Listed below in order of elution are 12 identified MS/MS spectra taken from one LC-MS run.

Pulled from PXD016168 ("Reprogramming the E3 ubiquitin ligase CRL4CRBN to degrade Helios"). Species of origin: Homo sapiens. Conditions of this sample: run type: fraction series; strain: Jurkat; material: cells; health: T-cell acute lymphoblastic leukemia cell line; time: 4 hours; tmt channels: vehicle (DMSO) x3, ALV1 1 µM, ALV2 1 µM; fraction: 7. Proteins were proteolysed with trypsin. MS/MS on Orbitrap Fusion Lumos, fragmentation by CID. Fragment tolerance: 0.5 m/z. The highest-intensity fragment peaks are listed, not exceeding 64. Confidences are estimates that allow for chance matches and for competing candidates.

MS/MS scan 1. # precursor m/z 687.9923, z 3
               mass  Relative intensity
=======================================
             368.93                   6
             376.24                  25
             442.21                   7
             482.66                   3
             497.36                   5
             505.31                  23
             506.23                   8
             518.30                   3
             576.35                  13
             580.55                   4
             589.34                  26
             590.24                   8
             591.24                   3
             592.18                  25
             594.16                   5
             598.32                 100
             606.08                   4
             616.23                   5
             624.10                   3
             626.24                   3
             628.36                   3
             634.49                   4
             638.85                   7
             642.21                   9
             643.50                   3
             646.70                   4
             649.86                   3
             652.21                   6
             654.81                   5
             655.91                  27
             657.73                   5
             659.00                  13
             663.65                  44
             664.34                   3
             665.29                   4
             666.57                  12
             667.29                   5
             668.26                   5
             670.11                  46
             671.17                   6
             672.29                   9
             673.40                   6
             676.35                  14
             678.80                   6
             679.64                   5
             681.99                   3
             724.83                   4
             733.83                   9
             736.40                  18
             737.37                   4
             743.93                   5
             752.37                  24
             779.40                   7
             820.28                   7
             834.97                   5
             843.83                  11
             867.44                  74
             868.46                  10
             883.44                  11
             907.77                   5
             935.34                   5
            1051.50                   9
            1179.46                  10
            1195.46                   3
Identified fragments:
y(1) +K[+229.1629]	376.24
y(2) +E	505.31
y(3) +A	576.35
y(4) +C[+57.0215]	736.40
y(5) +M[+15.9949]	883.44
y(5) 2+	442.21
y(8) 2+ +PSQ	598.32
y(9) 2+ +D	655.91
b(3) +[+229.1629]-SSN	518.30
b(4) +A	589.34
b(5) +Y	752.37
b(6) +D	867.44
b(8) +PS	1051.50
b(9) +Q	1179.46
b(10) 2+ +M[+15.9949]	663.65
b(11) 2+ +C[+57.0215]	743.93
b(12) 2+ +A	779.40
b(13) 2+ +E	843.83
b(10)-H2O 2+	654.81
b(6) iso1	868.46
Candidates, best first:
#1 [+229.1629]-SSNAYDPSQM[+15.9949]C[+57.0215]AEK[+229.1629], probability 99%
Bond coverage: 10 of 13
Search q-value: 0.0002
Measured neutral mass: 2060.955 Da

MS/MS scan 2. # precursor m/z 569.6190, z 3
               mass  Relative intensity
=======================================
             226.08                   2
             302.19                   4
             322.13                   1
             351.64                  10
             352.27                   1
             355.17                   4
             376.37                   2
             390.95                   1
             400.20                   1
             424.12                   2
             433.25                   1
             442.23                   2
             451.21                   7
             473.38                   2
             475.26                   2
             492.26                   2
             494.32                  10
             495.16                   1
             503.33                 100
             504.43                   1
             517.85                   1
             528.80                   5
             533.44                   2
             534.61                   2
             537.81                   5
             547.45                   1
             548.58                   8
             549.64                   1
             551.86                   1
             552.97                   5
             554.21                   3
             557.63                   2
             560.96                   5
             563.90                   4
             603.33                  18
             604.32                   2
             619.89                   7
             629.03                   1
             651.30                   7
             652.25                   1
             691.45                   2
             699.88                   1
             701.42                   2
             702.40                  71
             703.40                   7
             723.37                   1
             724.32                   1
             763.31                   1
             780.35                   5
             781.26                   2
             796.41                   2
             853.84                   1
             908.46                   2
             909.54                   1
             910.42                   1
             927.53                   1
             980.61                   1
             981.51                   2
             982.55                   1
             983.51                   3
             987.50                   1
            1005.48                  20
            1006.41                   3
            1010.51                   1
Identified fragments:
y(3) +EM[+15.9949]R	451.21
y(3) 2+	226.08
y(5) +SL	651.30
y(6) +E	780.35
y(8) +PQ	1005.48
y(8) 2+	503.33
y(9) 2+ +V	552.97
b(2) +[+229.1629]-NM	475.26
b(3) +Q	603.33
b(4) +V	702.40
b(4) 2+	351.64
b(7) 2+ +PQE	528.80
y(8)-H2O 2+	494.32
b(9)-H2O 2+	619.89
b(3) iso1	604.32
y(5) iso1	652.25
b(4) iso1	703.40
y(6) iso1	781.26
y(8) iso1	1006.41
Candidates, best first:
#1 [+229.1629]-NMQVPQESLEM[+15.9949]R, probability 99%
Bond coverage: 6 of 11
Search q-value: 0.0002
Measured neutral mass: 1705.835 Da

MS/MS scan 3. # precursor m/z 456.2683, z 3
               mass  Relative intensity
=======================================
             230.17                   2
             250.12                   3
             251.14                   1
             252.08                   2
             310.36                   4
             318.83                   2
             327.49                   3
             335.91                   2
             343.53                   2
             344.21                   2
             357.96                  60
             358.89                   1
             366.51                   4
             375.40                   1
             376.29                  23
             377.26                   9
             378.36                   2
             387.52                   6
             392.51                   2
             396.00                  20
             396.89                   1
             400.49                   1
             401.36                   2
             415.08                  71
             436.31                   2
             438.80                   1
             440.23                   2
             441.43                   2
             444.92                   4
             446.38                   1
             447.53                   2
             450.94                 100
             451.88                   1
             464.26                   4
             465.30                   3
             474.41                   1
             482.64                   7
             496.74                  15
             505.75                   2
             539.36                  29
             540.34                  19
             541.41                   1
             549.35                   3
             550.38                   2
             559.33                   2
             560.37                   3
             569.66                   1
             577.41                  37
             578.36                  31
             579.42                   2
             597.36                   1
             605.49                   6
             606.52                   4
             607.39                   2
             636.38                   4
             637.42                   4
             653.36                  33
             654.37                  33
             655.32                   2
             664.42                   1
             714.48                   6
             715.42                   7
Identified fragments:
y(1) +K[+229.1629]	376.29
y(2) +Y	539.36
y(3) +N	653.36
y(4) 2+ +H	396.00
b(2) +[+229.1629]-FS	464.26
b(3) +I	577.41
b(4) +H	714.48
b(4) 2+	357.96
b(5) 2+ +N	415.08
b(6) 2+ +Y	496.74
y(3)-NH3	636.38
b(3)-H2O	559.33
a(3)	549.35
Candidates, best first:
#1 [+229.1629]-FSIHNYK[+229.1629], probability 99%
Bond coverage: 5 of 6
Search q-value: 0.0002
Measured neutral mass: 1365.783 Da

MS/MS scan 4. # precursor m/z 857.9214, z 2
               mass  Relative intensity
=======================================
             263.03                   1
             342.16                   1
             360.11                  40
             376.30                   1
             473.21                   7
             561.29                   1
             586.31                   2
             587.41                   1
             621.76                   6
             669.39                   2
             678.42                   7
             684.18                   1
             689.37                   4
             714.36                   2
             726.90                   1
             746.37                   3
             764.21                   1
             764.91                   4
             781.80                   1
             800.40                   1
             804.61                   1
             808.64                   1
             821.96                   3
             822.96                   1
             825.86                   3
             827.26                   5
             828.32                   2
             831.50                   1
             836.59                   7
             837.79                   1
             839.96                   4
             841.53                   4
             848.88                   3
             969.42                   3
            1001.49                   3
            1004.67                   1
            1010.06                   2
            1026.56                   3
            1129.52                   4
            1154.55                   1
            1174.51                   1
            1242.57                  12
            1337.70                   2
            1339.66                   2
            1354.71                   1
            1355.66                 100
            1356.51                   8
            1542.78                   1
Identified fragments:
y(2) +DE	263.03
y(3) +P	360.11
y(4) +L	473.21
y(5) +L	586.31
y(6) +Q	714.36
y(9) +PGT	969.42
y(10) +G	1026.56
b(3) +[+229.1629]-DSE	561.29
b(4) +Q	689.37
b(5) +G	746.37
b(8) +PGT	1001.49
b(9) +Q	1129.52
b(10) +L	1242.57
b(11) +L	1355.66
b(11)-H2O	1337.70
parent-H2O 2+	848.88
b(11) iso1	1356.51
Candidates, best first:
#1 [+229.1629]-DSEQGPGTQLLPDE, probability 99%
Bond coverage: 8 of 13
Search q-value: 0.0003
Measured neutral mass: 1713.828 Da

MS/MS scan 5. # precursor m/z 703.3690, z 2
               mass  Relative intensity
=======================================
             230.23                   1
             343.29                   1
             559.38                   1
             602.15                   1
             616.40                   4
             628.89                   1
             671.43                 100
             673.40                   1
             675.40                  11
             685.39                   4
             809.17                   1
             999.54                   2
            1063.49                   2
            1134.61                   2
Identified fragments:
b(1) +[+229.1629]-I	343.29
b(7)	1134.61
b(8) 2+ +P	616.40
Candidates, best first:
#1 [+229.1629]-IIM[+15.9949]C[+57.0215]AWNPR, probability 90%
Bond coverage: 3 of 8
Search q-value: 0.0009
Measured neutral mass: 1404.723 Da

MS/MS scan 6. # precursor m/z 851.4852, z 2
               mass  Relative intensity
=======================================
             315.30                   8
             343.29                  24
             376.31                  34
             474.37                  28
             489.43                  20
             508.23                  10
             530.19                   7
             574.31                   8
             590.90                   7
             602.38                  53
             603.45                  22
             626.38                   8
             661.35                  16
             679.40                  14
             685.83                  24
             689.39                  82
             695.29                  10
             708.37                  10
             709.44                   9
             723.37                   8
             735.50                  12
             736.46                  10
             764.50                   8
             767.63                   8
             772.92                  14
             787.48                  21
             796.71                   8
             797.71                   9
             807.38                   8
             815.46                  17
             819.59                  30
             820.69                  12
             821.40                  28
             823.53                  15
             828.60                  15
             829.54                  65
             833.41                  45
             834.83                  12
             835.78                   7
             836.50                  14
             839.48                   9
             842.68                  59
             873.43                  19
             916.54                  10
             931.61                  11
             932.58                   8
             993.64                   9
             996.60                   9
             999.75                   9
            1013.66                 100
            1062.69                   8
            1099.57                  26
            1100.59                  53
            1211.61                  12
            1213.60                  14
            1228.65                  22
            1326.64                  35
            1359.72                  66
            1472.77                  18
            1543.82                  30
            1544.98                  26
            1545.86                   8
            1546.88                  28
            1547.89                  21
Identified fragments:
y(1) +K[+229.1629]	376.31
y(2) +L	489.43
y(3) +N	603.45
y(5) +PE	829.54
y(6) +S	916.54
y(7) +P	1013.66
y(8) +S	1100.59
y(9) +Q	1228.65
y(10) +M	1359.72
b(1) +[+229.1629]-I	343.29
b(2) +M	474.37
b(3) +Q	602.38
b(4) +S	689.39
b(6) +PS	873.43
b(8) +PE	1099.57
b(9) +N	1213.60
b(10) +L	1326.64
y(7)-NH3	996.60
a(1)	315.30
a(3)	574.31
a(4)	661.35
parent-H2O 2+	842.68
Candidates, best first:
#1 [+229.1629]-IMQSPSPENLK[+229.1629], probability 99%
Bond coverage: 9 of 10
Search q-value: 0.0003
Measured neutral mass: 1700.956 Da

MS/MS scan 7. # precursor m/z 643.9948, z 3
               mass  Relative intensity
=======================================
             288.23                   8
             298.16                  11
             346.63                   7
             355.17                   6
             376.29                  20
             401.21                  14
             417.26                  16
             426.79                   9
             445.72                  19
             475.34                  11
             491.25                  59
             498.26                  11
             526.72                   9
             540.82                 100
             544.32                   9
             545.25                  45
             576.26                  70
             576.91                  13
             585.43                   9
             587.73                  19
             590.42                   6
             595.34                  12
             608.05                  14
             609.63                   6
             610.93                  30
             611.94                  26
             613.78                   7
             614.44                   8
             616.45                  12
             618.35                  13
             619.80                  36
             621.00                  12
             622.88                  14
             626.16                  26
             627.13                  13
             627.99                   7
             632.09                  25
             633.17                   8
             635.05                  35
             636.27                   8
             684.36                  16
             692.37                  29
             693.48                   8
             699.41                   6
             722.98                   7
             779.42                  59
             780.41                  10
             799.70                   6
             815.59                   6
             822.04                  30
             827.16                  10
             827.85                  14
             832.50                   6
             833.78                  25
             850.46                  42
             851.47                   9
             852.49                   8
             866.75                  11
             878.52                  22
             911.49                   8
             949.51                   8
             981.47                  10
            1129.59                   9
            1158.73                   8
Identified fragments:
y(2) +LR	288.23
y(3) +E	417.26
y(4) +Q	545.25
y(6) +SF	779.42
y(7) +A	850.46
y(8) +V	949.51
y(8) 2+	475.34
b(3) +[+229.1629]-GGG	401.21
b(4) +P	498.26
b(5) +P	595.34
b(8) +PC[+57.0215]E	981.47
b(8) 2+	491.25
b(9) 2+ +V	540.82
b(10) 2+ +A	576.26
b(14) 2+	822.04
b(15) 2+ +L	878.52
y(7)-H2O	832.50
b(12)-H2O 2+	684.36
b(11)-H2O 2+ or y(10)-H2O 2+	610.93
y(10) 2+ or b(11) 2+	619.80
y(5) or b(6)	692.37
y(6) iso1	780.41
y(7) iso1	851.47
Candidates, best first:
#1 [+229.1629]-GGGPPPC[+57.0215]EVASFQELR, probability 99%
Bond coverage: 10 of 15
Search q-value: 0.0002
Measured neutral mass: 1928.963 Da

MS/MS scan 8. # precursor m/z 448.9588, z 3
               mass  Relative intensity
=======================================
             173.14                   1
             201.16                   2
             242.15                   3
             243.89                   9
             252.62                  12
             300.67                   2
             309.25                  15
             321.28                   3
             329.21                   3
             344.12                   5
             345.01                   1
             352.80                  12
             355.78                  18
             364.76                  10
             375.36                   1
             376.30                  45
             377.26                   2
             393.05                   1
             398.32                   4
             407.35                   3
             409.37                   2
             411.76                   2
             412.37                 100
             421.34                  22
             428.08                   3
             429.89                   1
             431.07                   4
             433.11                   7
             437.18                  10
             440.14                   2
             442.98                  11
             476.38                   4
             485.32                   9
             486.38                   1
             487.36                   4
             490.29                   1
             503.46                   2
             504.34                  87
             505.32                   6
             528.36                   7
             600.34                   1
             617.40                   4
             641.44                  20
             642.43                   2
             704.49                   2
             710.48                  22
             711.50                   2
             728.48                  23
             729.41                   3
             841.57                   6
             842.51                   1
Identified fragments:
y(1) +K[+229.1629]	376.30
y(2) +Q	504.34
y(2) 2+	252.62
y(3) +L	617.40
y(3) 2+	309.25
y(4) +S	704.49
y(4) 2+	352.80
b(3) +[+229.1629]-QGL	528.36
b(4) +L	641.44
b(4) 2+	321.28
b(5) +S	728.48
b(5) 2+	364.76
b(6) +L	841.57
b(6) 2+	421.34
y(2)-NH3	487.36
b(2)-NH3	398.32
b(5)-H2O	710.48
b(5)-H2O 2+	355.78
b(6)-H2O 2+	412.37
b(7)-H2O 2+	476.38
b(7) 2+ or y(7)-H2O 2+	485.32
parent-H2O 3+	442.98
y(1) iso1	377.26
y(2) iso1	505.32
b(4) iso1	642.43
b(5)-H2O iso1	711.50
b(5) iso1	729.41
b(6) iso1	842.51
Candidates, best first:
#1 [+229.1629]-QGLLSLQK[+229.1629], probability 99%
Bond coverage: 5 of 7
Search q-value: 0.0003
Measured neutral mass: 1343.855 Da

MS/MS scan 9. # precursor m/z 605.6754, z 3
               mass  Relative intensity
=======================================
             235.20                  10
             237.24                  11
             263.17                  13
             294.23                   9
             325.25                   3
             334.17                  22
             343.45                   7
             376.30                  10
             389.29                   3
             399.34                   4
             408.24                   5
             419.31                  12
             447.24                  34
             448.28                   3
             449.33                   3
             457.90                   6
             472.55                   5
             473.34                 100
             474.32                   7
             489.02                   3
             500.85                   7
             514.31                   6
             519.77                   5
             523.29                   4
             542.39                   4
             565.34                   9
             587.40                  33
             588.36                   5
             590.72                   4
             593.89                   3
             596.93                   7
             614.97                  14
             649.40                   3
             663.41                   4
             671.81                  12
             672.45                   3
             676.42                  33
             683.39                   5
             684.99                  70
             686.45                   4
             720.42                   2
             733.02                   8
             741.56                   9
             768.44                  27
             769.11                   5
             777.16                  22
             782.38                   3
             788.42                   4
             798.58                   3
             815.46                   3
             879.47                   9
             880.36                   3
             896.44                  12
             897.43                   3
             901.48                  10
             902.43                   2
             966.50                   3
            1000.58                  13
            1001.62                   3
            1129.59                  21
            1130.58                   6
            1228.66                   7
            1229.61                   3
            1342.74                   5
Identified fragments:
y(1) +K[+229.1629]	376.30
y(2) +P	473.34
b(5)	896.44
y(5)-H2O	788.42
b(5)-NH3	879.47
y(2) 2+ or b(2) 2+	237.24
y(9) 2+ or b(9) 2+	671.81
y(2) iso1	474.32
b(5)-NH3 iso1	880.36
b(5) iso1	897.43
Candidates, best first:
#1 [+229.1629]-ENFIYLADFPK[+229.1629], probability 95%
Bond coverage: 3 of 10
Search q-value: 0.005
Measured neutral mass: 1814.004 Da

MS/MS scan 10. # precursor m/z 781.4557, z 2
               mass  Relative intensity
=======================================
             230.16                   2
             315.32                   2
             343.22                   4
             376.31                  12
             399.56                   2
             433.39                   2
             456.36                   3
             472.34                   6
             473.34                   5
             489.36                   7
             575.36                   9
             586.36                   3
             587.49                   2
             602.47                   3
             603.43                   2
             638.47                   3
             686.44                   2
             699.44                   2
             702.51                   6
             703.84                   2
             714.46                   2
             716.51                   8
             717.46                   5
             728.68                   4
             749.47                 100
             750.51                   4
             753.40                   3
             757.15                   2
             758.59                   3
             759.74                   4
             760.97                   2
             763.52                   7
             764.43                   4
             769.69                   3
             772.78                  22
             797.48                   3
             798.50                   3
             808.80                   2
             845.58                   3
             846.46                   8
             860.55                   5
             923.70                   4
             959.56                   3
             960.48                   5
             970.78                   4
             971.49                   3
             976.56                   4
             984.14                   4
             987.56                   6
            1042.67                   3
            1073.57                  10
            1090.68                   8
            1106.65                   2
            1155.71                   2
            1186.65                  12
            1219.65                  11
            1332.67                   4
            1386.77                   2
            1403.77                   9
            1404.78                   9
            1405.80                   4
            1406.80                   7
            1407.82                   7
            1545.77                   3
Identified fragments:
y(1) +K[+229.1629]	376.31
y(2) +L	489.36
y(3) +L	602.47
y(4) +N	716.51
y(5) +E	845.58
y(6) +M	976.56
y(7) +N	1090.68
y(8) +E	1219.65
b(1) +[+229.1629]-L	343.22
b(3) +EN	586.36
b(5) +ME	846.46
b(6) +N	960.48
b(7) +L	1073.57
b(8) +L	1186.65
y(6)-NH3	959.56
a(1)	315.32
parent-H2O 2+	772.78
Candidates, best first:
#1 [+229.1629]-LENMENLLK[+229.1629], probability 99%
Bond coverage: 8 of 8
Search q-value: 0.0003
Measured neutral mass: 1560.897 Da

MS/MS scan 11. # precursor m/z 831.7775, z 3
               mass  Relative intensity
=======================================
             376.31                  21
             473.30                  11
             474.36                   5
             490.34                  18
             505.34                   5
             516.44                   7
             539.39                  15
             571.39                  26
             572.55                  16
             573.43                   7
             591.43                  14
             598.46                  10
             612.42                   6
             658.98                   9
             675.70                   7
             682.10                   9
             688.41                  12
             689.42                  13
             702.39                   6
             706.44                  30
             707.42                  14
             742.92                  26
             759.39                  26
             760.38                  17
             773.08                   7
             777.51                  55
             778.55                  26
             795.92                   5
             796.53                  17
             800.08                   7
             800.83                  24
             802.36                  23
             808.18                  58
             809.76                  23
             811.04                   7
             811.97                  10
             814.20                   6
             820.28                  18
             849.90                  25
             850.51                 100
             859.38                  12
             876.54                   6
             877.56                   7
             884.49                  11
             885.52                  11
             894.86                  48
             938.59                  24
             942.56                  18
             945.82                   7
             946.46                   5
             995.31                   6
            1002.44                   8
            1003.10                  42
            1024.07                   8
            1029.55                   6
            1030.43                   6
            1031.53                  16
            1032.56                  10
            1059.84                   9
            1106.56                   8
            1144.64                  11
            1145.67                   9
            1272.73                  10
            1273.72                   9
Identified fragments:
y(1) +K[+229.1629]	376.31
y(2) +N	490.34
y(3) +T	591.43
y(4) +D	706.44
y(5) +A	777.51
y(6) +V	876.54
y(8) +ET	1106.56
b(3) +[+229.1629]-LEV	571.39
b(6) +PSE	884.49
b(7) +F	1031.53
b(8) +L	1144.64
b(9) +Q	1272.73
b(12) 2+ +DET	809.76
b(14) 2+ +VA	894.86
b(17) 2+ +DTN	1059.84
y(2)-NH3	473.30
y(4)-H2O	688.41
y(4)-NH3	689.42
y(12)-H2O 2+	796.53
b(14)-H2O 2+	885.52
b(11) 2+ or y(5)-H2O	759.39
y(4) iso1	707.42
y(5) iso1	778.55
b(7) iso1	1032.56
b(8) iso1	1145.67
b(9) iso1	1273.72
Candidates, best first:
#1 [+229.1629]-LEVPSEFLQDETVADTNK[+229.1629], probability 99%
Bond coverage: 12 of 17
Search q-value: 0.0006
Measured neutral mass: 2492.311 Da

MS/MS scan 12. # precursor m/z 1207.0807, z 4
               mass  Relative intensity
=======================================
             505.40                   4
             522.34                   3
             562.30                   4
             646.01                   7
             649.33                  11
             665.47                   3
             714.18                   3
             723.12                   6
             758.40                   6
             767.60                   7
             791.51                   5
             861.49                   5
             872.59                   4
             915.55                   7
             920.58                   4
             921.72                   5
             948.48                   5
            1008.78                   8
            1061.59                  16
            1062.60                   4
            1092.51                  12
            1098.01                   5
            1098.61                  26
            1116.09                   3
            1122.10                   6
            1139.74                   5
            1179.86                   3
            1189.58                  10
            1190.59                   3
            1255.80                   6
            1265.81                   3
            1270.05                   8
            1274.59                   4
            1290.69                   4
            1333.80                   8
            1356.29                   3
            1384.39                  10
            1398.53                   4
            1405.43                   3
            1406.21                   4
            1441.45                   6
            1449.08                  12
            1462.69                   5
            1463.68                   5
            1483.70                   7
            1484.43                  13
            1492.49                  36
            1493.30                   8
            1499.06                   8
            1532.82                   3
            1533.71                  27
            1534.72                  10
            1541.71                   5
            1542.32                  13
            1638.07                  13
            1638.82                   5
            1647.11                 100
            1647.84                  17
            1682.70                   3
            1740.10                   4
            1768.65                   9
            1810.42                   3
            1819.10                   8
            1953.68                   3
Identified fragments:
y(2) +EK[+229.1629]	505.40
y(5) +GTQ	791.51
y(6) +E	920.58
y(15) 2+	915.55
y(16) 2+ +W	1008.78
y(18) 2+ +YV	1139.74
y(21) 2+ +C[+57.0215]EV	1333.80
y(22) 2+ +T	1384.39
y(23) 2+ +E	1449.08
y(24) 2+ +S	1492.49
y(25) 2+ +V	1541.71
y(27) 2+ +PI	1647.11
y(27) 3+	1098.61
y(29) 2+ +DA	1740.10
y(30) 2+ +G	1768.65
y(31) 2+ +T	1819.10
b(3) +[+229.1629]-TC[+57.0215]A	562.30
b(4) +S	649.33
b(6) +PD	861.49
b(7) +S	948.48
b(8) +I	1061.59
b(9) +Q	1189.58
b(10) +T	1290.69
b(12) +GD	1462.69
b(13) +A	1533.71
b(22) 2+	1274.59
b(23) 2+ +Y	1356.29
b(34) 2+	1953.68
y(25)-H2O 2+	1532.82
y(27)-H2O 2+	1638.07
y(27)-H2O 3+ or y(27)-NH3 3+	1092.51
b(8) iso1	1062.60
b(9) iso1	1190.59
b(12) iso1	1463.68
b(13) iso1	1534.72
Candidates, best first:
#1 [+229.1629]-TC[+57.0215]ASPDSIQTGDAPIVSETC[+57.0215]EVYVWGSNSSHQLVEGTQEK[+229.1629], probability 99%
Bond coverage: 22 of 39
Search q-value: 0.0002
Measured neutral mass: 4824.294 Da